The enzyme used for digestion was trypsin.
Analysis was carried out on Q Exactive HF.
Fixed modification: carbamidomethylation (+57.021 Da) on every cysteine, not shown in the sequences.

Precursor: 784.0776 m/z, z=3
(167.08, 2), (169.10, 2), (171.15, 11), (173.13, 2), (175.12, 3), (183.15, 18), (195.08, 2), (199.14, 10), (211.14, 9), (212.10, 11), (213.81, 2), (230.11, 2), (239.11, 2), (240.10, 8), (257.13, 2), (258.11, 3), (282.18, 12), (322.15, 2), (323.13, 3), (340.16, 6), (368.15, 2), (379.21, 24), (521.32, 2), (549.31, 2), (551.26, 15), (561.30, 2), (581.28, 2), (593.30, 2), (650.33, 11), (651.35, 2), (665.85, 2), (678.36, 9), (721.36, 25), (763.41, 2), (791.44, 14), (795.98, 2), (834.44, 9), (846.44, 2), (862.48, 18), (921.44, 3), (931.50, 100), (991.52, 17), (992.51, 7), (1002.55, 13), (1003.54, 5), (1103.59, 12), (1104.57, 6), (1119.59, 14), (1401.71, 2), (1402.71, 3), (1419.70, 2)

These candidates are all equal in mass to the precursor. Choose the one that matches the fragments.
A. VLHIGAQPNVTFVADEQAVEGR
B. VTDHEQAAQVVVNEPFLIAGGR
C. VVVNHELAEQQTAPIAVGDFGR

C, that is, VVVNHELAEQQTAPIAVGDFGR.

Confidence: almost certain, 99%
Peaks accounted for:
- int(AP), 169.10
- a2, 171.15
- y1, 175.12
- int(PI-CO), 183.15
- b2, 199.14
- int(PI), 211.14
- int(QT-H2O), 212.10
- int(QT), 230.11
- y4-NH3²⁺, 239.11
- int(EQ-H2O), 240.10
- int(QQ), 257.13
- int(EQ), 258.11
- int(API), 282.18
- y3, 379.21
- a5, 521.32
- b5, 549.31
- y5, 551.26
- y6, 650.33
- b12-H2O²⁺, 665.85
- b6, 678.36
- y7, 721.36
- b7, 791.44
- y8, 834.44
- b8, 862.48
- y9, 931.50
- b9, 991.52
- y10, 1002.55
- y11, 1103.59
- b10, 1119.59
- b13-H2O, 1401.71
- b13-NH3, 1402.71
- b13, 1419.70